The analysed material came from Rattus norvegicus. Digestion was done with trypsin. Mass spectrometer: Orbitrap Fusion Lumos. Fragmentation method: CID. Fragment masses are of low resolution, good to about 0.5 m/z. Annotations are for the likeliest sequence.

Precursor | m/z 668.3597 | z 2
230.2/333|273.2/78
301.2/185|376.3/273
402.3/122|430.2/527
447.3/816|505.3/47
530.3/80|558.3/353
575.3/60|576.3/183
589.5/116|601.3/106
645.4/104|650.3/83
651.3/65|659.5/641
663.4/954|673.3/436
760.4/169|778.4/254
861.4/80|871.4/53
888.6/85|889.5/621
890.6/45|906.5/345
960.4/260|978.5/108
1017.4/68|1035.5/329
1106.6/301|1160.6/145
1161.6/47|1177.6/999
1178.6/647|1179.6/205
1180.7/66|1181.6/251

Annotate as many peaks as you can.
273.2 is a1; 301.2 is b1; 376.3 is y1; 402.3 is a2; 430.2 is b2; 447.3 is y2; 530.3 is a3; 558.3 is b3; 576.3 is y3; 645.4 is y4-H2O; 659.5 is precursor-H2O(2+); 663.4 is y4; 673.3 is b4; 760.4 is b5; 778.4 is y5; 861.4 is a6; 871.4 is b6-H2O; 889.5 is b6; 890.6 is b6 13C; 906.5 is y6; 960.4 is b7; 1017.4 is y7-H2O; 1035.5 is y7

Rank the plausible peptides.
[TMT6plex]-AEQDSEAK[TMT6plex], 0.99

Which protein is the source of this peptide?
Serine beta-lactamase-like protein LACTB, mitochondrial (Lactb, D3ZFJ6), residues 270 to 277.

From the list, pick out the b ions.
b1, b2, b3, b4, b5, b6 and b7.

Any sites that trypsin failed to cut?
Count: 0.